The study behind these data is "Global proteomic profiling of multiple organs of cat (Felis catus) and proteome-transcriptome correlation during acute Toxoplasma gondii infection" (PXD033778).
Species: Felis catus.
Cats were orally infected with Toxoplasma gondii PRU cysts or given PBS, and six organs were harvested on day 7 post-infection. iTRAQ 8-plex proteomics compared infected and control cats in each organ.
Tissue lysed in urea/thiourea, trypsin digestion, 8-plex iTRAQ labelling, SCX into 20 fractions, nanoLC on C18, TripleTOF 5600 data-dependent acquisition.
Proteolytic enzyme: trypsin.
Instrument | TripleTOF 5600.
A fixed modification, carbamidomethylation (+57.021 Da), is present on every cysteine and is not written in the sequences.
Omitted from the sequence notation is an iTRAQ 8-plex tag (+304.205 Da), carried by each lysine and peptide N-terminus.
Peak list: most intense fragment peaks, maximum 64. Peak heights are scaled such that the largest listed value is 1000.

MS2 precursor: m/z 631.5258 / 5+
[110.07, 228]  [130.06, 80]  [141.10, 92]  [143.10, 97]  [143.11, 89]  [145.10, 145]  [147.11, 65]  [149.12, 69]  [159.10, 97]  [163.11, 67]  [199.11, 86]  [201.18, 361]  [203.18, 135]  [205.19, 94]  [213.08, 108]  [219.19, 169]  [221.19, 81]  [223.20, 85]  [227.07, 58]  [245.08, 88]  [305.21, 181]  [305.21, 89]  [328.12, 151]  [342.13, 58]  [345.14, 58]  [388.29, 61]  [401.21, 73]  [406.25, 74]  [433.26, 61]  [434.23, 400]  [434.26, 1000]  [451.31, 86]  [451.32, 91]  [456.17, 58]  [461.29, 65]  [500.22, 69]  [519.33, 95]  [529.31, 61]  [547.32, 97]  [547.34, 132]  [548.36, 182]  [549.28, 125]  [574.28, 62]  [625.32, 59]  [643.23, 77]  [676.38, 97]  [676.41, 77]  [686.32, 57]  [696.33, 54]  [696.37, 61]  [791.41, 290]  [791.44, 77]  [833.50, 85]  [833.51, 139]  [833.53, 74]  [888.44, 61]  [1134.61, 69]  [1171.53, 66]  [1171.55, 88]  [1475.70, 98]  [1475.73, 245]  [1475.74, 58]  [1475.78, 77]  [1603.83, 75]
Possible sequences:
1. EIEDPDDQKPEDWDERPK (99%)
Modifications: only the fixed ones | Calculated monoisotopic mass: 3152.6030 Da | Precursor mass error: -3.3 ppm | Matched intensity: 31% | Bonds covered: 9 of 17 | Protein match: Calnexin (CANX, A0ABI7ZKC6) | Taxon: Felis catus | Neutral mass: 3152.593 Da
Peak assignments: {"y1": 451.32, "y4": 833.51, "y6": 1134.61, "y7(2+)": 625.32, "y9": 1475.74, "b1": 434.26, "b2": 547.34, "b3": 676.38, "b4": 791.41, "int(DPD)": 328.12, "int(EDP)": 342.13, "int(PDDQ)": 456.17, "int(PEDWD)": 643.23, "intact tag": 305.21}